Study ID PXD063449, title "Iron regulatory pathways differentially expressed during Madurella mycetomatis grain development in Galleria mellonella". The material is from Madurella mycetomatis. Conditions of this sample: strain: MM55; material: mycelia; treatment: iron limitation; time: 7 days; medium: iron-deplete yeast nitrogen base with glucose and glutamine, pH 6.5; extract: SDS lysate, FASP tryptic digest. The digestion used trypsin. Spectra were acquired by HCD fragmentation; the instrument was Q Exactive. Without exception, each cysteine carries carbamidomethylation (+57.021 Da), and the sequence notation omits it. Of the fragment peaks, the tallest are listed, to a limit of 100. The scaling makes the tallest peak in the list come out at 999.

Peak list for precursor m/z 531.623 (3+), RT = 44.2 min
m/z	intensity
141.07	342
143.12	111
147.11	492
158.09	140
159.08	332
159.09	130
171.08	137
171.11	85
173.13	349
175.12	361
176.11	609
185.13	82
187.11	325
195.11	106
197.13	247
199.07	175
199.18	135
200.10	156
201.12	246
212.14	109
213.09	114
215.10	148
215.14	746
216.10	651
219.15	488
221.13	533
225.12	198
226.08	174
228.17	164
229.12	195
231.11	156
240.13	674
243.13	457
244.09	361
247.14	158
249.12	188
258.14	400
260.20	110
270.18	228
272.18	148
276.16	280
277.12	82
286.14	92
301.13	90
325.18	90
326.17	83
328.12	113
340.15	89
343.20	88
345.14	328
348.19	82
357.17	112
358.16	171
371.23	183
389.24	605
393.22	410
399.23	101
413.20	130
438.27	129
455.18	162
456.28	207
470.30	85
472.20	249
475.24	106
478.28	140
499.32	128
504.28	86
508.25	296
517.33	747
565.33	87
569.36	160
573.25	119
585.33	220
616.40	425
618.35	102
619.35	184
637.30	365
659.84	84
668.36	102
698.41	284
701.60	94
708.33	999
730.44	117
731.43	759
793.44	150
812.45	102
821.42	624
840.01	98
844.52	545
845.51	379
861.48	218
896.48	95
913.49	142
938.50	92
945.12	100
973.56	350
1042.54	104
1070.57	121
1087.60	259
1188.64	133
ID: GTVFTNELDVKLEK, 0.99
Theoretical neutral mass: 1591.8457 Da | Backbone bonds with an ion: 12 of 13 | Observed mass: 1591.847 Da | Termini: one end was not made by the enzyme | Order not fixed by the main ion series: G1-T2
Peak identities: 141.07 [b2-H2O] | 147.11 [y1] | 159.08 [b2] | 240.13 [b3-H2O] | 258.14 [b3] | 276.16 [y2] | 340.15 [internal-ELD-H2O] | 343.20 [internal-DVK] | 345.14 [internal-TNE] | 348.19 [internal-TVF] | 357.17 [internal-NEL] | 358.16 [internal-ELD] | 371.23 [y3-H2O] | 389.24 [y3] | 456.28 [internal-LDVK] | 470.30 [internal-VKLE] | 472.20 [internal-NELD] | 478.28 [y8-H2O^2] | 499.32 [y4-H2O] | 517.33 [y4] | 616.40 [y5] | 659.84 [y11-NH3^2] | 668.36 [y11^2] | 731.43 [y6] | 844.52 [y7] | 973.56 [y8] | 1070.57 [y9-NH3] | 1087.60 [y9] | 1188.64 [y10]